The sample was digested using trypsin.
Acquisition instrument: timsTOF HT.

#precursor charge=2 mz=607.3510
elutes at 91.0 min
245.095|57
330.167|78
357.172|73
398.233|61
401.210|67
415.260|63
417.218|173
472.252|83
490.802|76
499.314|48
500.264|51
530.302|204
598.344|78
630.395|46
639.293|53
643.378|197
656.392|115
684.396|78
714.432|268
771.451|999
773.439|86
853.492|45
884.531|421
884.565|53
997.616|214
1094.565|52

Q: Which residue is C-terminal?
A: R, arginine.

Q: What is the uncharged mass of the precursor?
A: The value is 1212.687 Da, the product of (m/z − 1.00728) and 2.

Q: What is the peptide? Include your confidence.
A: DTLLGALLGQGR
Confidence in the match: 99%

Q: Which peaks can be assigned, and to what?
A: y8 (771.451), y9 (884.531), y7 (714.432), y10 (997.616), y5 (530.302), y6 (643.378), y4 (417.218), b3 (330.167), parent-H2O²⁺ (598.344), b7 (684.396), y10-NH3²⁺ (490.802), b5 (500.264), y10²⁺ (499.314)

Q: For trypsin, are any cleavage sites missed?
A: Missed sites: 0.

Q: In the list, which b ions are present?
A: b3, b5 and b7.

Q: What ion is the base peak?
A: mz=771.451; ion=y8; description=the last 8 residues (GALLGQGR), charge 1+

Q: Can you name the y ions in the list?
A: y4, y5, y6, y7, y8, y9 and y10.